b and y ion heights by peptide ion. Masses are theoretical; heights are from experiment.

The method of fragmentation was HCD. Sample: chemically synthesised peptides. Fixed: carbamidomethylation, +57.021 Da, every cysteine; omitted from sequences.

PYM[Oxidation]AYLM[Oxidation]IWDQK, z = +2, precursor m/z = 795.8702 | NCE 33
1493.680 3 [y11]
1330.617 18 [y10]
1316.569 3 [b10]
1183.582 38 [y9]
1112.544 31 [y8]
1015.463 8 [b8]
949.481 33 [y7]
902.379 19 [b7]
836.397 23 [y6]
755.343 28 [b6]
689.362 38 [y5]
665.812 2 [y10 2+]
642.259 35 [b5]
576.278 74 [y4]
479.196 49 [b4]
408.159 98 [b3]
390.198 53 [y3]
275.171 47 [y2]
261.123 100 [b2]
147.113 23 [y1]

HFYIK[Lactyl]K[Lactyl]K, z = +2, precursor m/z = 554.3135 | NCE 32
970.561 54 [y6]
961.514 3 [b6]
823.492 61 [y5]
761.398 17 [b5]
660.429 14 [y4]
561.282 40 [b4]
547.345 37 [y3]
485.784 4 [y6 2+]
448.198 25 [b3]
347.229 55 [y2]
285.135 100 [b2]
281.145 3 [b4 2+]
147.113 53 [y1]

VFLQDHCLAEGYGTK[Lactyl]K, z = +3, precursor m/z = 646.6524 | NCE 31
1490.673 3 [b13]
1213.567 4 [b10]
1198.577 3 [y10]
1038.547 19 [y9]
1013.487 3 [b8]
925.463 52 [y8]
854.425 55 [y7]
745.840 51 [b13 2+]
725.835 4 [y12 2+]
725.383 98 [y6]
635.798 9 [b11 2+]
505.298 66 [y4]
448.277 19 [y3]
360.228 6 [b3]
347.229 69 [y2]
334.684 19 [y5 2+]
247.144 100 [b2]
147.113 99 [y1]

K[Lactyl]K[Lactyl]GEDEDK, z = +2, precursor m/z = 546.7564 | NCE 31
946.400 11 [b7]
892.389 38 [y7]
831.373 4 [b6]
702.330 9 [b5]
692.273 100 [y6]
587.304 10 [b4]
506.209 15 [y4]
458.261 8 [b3]
446.698 12 [y7 2+]
416.190 1 [b6 2+]
401.239 34 [b2]
391.182 14 [y3]
262.140 24 [y2]
147.113 37 [y1]

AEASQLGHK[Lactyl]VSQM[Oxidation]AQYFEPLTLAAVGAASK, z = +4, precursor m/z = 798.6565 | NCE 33
1817.849 4 [b16]
1654.785 10 [b15]
1526.727 11 [b14]
1455.690 10 [b13]
1374.763 7 [y14]
1308.654 14 [b12]
1227.694 5 [y13]
1180.596 15 [b11]
1098.652 49 [y12]
1093.564 57 [b10]
1047.484 20 [b18 2+]
1001.599 11 [y11]
994.495 21 [b9]
982.962 4 [b17 2+]
909.428 37 [b16 2+]
888.515 60 [y10]
827.896 27 [b15 2+]
794.379 5 [b8]
787.467 40 [y9]
763.867 18 [b14 2+]
728.348 38 [b13 2+]
674.383 100 [y8]
654.831 5 [b12 2+]
603.346 76 [y7]
600.299 5 [b6]
552.267 3 [b15 3+]
549.830 17 [y12 2+]
547.285 9 [b10 2+]
532.309 47 [y6]
497.751 4 [b9 2+]
487.215 4 [b5]
485.901 2 [b13 3+]
433.241 63 [y5]
376.219 16 [y4]
359.156 3 [b4]
305.182 20 [y3]
272.124 8 [b3]
234.145 20 [y2]
201.087 29 [b2]
147.113 20 [y1]

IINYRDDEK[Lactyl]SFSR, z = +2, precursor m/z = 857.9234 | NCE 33
1306.627 16 [b10]
1219.595 16 [b9]
1211.565 25 [y9]
1055.464 34 [y8]
1019.479 47 [b8]
940.437 27 [y7]
890.437 70 [b7]
825.410 70 [y6]
801.381 14 [y12 2+]
775.410 38 [b6]
744.839 33 [y11 2+]
696.367 35 [y5]
496.251 21 [y4]
341.218 25 [b3]
262.151 14 [y2]
227.175 21 [b2]
175.119 100 [y1]